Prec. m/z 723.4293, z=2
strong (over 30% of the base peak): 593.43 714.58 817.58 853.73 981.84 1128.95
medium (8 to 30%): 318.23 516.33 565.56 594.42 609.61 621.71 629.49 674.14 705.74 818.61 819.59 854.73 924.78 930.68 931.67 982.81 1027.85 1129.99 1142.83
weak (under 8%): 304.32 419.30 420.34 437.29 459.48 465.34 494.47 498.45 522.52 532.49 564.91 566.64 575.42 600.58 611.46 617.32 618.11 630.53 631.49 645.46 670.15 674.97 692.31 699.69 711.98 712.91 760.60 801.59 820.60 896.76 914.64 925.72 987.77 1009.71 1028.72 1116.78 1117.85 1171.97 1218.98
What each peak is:
  459.48 y5
  853.73 y9
  924.78 y10 +A
  981.84 y11 +G
  1128.95 y12 +F
  621.71 y13++ +I
  318.23 b3 +GFI
  465.34 b4 +F
  522.52 b5 +G
  593.43 b6 +A
  987.77 b10
  1171.97 b12 +AL
  575.42 b6-H2O
  437.29 a4
  494.47 a5
  565.56 a6
  714.58 precursor-H2O++
  594.42 b6 isotope
  854.73 y9 isotope
  925.72 y10 isotope
  982.81 y11 isotope
  1129.99 y12 isotope
First choice: GFIFGAPIALALGAK (prob. 99%)
PTMs: none
Molecular formula: C71H112N16O16
Error: -0.1 ppm
Backbone bonds with an ion: 7 of 14
Measured neutral mass: 1444.844 Da
Residues the ladder does not order: G1-F2, P7-L10, A11-L12, G13-K15

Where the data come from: The sample derives from Selaginella moellendorffii. The protease here was trypsin. Mass spectrometer: Orbitrap Fusion Lumos. Fragment masses are of low resolution, good to about 0.5 m/z.